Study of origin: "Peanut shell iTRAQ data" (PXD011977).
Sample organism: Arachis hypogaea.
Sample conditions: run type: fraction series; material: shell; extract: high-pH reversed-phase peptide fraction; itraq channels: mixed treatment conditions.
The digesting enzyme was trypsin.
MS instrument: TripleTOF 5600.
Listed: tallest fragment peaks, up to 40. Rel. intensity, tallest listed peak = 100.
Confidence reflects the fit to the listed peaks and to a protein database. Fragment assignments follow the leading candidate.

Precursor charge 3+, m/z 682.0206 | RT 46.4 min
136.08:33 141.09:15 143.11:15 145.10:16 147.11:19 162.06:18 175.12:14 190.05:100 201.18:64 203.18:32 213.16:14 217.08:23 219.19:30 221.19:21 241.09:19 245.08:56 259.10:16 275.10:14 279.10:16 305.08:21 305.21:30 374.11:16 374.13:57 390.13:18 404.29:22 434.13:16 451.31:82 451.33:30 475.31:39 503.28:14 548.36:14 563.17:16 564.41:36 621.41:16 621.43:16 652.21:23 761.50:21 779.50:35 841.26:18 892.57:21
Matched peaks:
m/z 190.05: b1
m/z 451.31: y1
m/z 564.41: y2
m/z 779.50: y5
m/z 136.08: imm(Y)
m/z 305.08: b2
m/z 892.57: y6
m/z 162.06: a1
m/z 841.26: b6
m/z 621.43: y3
m/z 434.13: b3
m/z 563.17: b4
Peptide candidates:
1. (ac)-M(ox)DEEYDVIVLGTGLK(itraq8) (99%)
Mods: acetylation on the N-terminus, oxidation on M1 and an iTRAQ 8-plex tag on K15 | Molecular formula: C83[13C]7H146N19[15N]O31S | Precursor mass error: +0.5 ppm | Explained intensity: 38% | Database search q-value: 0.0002